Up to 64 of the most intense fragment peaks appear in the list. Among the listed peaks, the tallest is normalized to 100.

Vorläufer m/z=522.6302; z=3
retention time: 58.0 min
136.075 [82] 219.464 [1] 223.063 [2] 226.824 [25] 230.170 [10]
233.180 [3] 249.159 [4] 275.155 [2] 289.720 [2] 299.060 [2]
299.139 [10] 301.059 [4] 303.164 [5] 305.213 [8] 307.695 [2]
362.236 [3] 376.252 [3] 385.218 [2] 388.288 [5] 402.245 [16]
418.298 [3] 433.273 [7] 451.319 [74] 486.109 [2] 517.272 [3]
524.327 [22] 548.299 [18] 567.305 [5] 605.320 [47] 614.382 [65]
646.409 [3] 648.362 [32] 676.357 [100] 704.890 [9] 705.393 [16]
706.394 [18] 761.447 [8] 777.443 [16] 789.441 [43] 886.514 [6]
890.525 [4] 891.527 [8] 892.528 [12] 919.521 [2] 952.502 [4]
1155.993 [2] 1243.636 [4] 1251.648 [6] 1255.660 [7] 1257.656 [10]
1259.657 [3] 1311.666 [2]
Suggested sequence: (tmtpro)-GADGALYYK(tmtpro), probability 0.99
Elemental formula: C60[13C]14H114N12[15N]4O20
Calculated mass: 1564.8746 Da
Precursor error: -3.7 ppm
Matched intensity: 69%
Bond coverage: 8 of 8
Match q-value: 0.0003
Organism: Bdellovibrio bacteriovorus
Precursor neutral mass: 1564.869 Da
Order not shown by the fragments: none
Interpreted peaks:
136.08: Y immonium
305.21: cleaved tag
307.70: y2^2+
362.24: b1
433.27: b2
451.32: y1
548.30: b3
567.31: y7^2+
605.32: b4
614.38: y2
648.36: a5
676.36: b5
761.45: a6
777.44: y3
789.44: b6
890.53: y4
952.50: b7

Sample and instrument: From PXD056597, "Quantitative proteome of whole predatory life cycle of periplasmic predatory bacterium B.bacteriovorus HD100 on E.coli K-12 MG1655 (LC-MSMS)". The analysed material came from Bdellovibrio bacteriovorus HD100. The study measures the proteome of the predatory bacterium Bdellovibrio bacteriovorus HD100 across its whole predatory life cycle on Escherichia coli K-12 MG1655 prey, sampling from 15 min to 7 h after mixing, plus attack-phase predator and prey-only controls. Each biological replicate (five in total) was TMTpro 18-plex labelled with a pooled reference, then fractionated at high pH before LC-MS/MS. Sample conditions: strain: HD100 and K-12 MG1655; material: cell pellet; genotype: wild type; medium: Ca/HEPES buffer. The protease here was trypsin. The data come from Orbitrap Fusion Lumos.